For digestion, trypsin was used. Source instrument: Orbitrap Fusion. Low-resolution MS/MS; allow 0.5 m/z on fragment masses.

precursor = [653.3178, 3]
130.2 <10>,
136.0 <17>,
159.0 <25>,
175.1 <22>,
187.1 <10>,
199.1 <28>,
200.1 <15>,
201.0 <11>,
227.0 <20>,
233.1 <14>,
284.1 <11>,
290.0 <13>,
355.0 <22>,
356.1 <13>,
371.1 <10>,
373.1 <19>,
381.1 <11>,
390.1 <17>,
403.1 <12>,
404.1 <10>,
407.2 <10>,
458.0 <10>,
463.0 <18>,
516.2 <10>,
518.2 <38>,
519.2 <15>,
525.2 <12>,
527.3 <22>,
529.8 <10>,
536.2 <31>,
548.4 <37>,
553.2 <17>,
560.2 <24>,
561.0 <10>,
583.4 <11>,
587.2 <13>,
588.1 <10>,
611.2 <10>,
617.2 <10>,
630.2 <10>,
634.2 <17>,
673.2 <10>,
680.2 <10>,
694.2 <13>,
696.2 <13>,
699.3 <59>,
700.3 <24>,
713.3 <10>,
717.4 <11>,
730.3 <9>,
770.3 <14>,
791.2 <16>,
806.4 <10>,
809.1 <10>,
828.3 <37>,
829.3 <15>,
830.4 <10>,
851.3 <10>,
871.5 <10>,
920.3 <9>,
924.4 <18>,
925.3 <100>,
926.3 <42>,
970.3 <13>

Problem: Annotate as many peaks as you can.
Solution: 925.3 y7, 699.3 y5, 926.3 y7 M+1, 518.2 b4, 828.3 y6, 536.2 y4, 700.3 y5 M+1, 175.1 y1, 373.1 y3, 463.0 y7^2, 390.1 b3, 136.0 imm. Y, 791.2 b6, 829.3 y6 M+1, 233.1 a2, 630.2 b10^2, 920.3 b7

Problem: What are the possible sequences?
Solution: {"LFEQIC(+57.02)ELPEYYPTR": "99%"}

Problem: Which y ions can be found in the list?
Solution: y1, y3, y4, y5, y6 and y7.

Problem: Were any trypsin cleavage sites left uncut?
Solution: No, none.